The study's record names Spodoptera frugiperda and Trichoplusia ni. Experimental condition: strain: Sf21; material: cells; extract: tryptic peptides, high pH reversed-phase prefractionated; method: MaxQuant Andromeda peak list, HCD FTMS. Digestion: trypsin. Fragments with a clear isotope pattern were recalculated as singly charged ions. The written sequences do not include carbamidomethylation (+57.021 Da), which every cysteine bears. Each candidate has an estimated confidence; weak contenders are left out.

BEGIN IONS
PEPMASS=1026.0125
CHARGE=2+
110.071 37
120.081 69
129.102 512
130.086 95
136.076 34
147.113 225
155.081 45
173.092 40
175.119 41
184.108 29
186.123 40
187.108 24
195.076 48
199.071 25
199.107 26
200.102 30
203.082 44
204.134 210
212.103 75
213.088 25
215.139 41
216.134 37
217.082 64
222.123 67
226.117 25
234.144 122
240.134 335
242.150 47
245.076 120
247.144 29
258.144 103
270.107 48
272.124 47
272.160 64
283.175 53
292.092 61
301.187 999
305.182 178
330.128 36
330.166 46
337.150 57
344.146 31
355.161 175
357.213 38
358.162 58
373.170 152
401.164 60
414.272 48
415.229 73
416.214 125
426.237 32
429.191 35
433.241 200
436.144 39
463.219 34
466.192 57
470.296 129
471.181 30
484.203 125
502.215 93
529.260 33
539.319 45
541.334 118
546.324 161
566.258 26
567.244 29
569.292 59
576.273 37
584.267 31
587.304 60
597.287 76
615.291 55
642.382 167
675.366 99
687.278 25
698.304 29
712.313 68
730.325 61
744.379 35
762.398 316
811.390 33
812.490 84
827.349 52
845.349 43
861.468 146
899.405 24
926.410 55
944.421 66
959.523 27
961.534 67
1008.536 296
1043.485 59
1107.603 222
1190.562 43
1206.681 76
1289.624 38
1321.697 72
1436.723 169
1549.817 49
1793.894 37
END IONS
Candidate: EKDEIDDVVFVSEIQASK - 99%
Modifications: none; Formula: C89H143N21O34; Precursor error: -0.1 ppm; Backbone bonds with an ion: 16 of 17
Ion assignments:
147.113 → y1
234.144 → y2
305.182 → y3
433.241 → y4
546.324 → y5
675.366 → y6
762.398 → y7
861.468 → y8
1008.536 → y9
1107.603 → y10
1206.681 → y11
1321.697 → y12
1436.723 → y13
1549.817 → y14
258.144 → b2
373.170 → b3
502.215 → b4
730.325 → b6
845.349 → b7
944.421 → b8
1043.485 → b9
1190.562 → b10
1289.624 → b11
129.102 → y1-H2O
130.086 → y1-NH3
216.134 → y2-H2O
415.229 → y4-H2O
416.214 → y4-NH3
240.134 → b2-H2O
355.161 → b3-H2O
484.203 → b4-H2O
597.287 → b5-H2O
712.313 → b6-H2O
827.349 → b7-H2O
926.410 → b8-H2O
187.108 → int VS
199.071 → int SE-H2O
200.102 → int QA
217.082 → int SE
242.150 → int IQ
245.076 → int DE
247.144 → int VF
330.128 → int DDV
330.166 → int SEI
344.146 → int IDD
358.162 → int DEI
463.219 → int FVSE
120.081 → imm F